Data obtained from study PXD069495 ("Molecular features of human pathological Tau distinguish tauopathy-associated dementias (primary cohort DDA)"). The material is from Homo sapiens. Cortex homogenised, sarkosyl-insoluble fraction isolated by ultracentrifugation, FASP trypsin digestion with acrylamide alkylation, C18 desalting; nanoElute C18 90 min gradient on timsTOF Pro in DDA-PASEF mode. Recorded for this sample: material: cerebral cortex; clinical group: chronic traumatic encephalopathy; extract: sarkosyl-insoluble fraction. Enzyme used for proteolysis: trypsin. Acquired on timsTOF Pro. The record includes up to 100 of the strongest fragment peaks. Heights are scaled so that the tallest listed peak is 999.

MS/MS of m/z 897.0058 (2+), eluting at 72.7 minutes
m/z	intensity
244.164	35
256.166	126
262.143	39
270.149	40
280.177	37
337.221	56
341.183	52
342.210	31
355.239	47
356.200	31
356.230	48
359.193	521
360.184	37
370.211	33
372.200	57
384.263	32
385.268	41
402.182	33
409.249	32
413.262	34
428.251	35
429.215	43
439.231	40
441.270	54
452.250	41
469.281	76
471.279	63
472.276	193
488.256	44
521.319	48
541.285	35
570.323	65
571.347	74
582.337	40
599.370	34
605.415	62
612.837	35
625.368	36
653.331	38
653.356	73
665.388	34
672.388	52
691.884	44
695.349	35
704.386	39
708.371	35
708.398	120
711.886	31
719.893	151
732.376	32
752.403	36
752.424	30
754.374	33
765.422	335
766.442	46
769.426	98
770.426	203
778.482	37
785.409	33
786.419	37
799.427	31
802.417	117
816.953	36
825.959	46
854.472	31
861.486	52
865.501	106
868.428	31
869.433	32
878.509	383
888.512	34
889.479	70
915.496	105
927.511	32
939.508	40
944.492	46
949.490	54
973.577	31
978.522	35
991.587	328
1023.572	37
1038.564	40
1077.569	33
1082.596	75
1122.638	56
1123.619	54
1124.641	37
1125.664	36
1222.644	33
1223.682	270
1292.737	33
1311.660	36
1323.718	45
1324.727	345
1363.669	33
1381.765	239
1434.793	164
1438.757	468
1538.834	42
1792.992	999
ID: AALVGGTTMIIGHVLPDK (0.99)
PTMs: none
Share of listed intensity explained: 66%
Backbone bonds with an ion: 16 of 17
Protein match: Dihydropyrimidinase-related protein 5 (DPYSL5, Q9BPU6)
Species: Homo sapiens
Precursor neutral mass: 1791.997 Da
Residues whose order the peaks leave open: D17-K18
Marked peaks: 262.143: y2, 359.193: y3, 472.276: y4, 571.347: y5, 708.398: y6, 765.422: y7, 878.509: y8, 991.587: y9, 1122.638: y10, 1223.682: y11, 1324.727: y12, 1381.765: y13, 1438.757: y14, 719.893: y14^2, 769.426: y15^2, 825.959: y16^2, 861.486: y17^2, 256.166: b3, 355.239: b4, 469.281: b6, 570.323: b7, 802.417: b9, 915.496: b10, 1222.644: b13, 1434.793: b15, 766.442: b16^2, 341.183: y3-H2O, 973.577: y9-H2O, 816.953: y16-H2O^2, 337.221: b4-H2O, 653.356: b8-H2O, 1792.992: prec